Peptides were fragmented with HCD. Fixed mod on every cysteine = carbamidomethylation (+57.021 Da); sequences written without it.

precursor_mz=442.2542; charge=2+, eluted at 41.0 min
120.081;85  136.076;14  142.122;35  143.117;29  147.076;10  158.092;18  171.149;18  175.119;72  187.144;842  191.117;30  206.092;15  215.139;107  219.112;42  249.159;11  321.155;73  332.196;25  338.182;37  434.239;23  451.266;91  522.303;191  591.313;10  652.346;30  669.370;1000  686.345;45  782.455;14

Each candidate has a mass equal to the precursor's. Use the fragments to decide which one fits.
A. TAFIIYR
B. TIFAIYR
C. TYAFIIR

TIFAIYR (B). The b and y ion matches total 4 for A, 7 for B and 2 for C.

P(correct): 99%
Fragment annotation: 120.081 is F immonium, 136.076 is Y immonium, 158.092 is y1-NH3, 175.119 is y1, 187.144 is a2, 191.117 is FA-CO internal, 215.139 is b2, 219.112 is FA internal, 321.155 is y2-NH3, 332.196 is IFA internal, 338.182 is y2, 434.239 is y3-NH3, 451.266 is y3, 522.303 is y4, 652.346 is y5-NH3, 669.370 is y5, 782.455 is y6